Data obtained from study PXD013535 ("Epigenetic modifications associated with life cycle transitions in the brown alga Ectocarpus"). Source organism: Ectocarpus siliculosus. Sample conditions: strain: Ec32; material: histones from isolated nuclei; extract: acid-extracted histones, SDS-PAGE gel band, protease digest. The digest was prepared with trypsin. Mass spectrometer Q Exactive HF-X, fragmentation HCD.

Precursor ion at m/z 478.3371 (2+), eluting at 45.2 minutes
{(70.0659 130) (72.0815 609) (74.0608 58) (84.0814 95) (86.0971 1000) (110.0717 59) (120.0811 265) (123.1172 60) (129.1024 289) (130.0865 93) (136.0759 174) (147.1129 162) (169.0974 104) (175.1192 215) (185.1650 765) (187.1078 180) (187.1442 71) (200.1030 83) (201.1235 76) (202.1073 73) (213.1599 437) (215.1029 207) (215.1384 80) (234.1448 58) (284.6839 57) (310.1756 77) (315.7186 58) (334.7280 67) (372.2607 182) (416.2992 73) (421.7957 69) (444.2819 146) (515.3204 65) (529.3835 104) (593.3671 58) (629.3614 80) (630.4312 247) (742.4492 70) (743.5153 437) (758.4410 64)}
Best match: IVLTIIKR (99%)
Monoisotopic mass: 954.6590 Da
Error: +0.7 ppm
Intensity explained: 63%
Bond coverage: 6 of 7
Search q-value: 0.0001
Measured neutral mass: 954.660 Da
Stretches of unproven order: I6-K7
Peak labels:
72.0815 → V immonium
74.0608 → T immonium
84.0814 → K-NH3 immonium
86.0971 → L/I immonium
175.1192 → y1
185.1650 → a2
187.1442 → internal-LT-CO
213.1599 → b2
215.1384 → internal-LT
315.7186 → y5²⁺
372.2607 → y6²⁺
416.2992 → y3
421.7957 → y7²⁺
529.3835 → y4
630.4312 → y5
743.5153 → y6
Looks chimeric with: VDLNAPLSK/2 at m/z 478.77, with y1 147.1129, b2 215.1029, y2 234.1448, y4 444.2819, y5 515.3204, y6 629.3614, y7 742.4492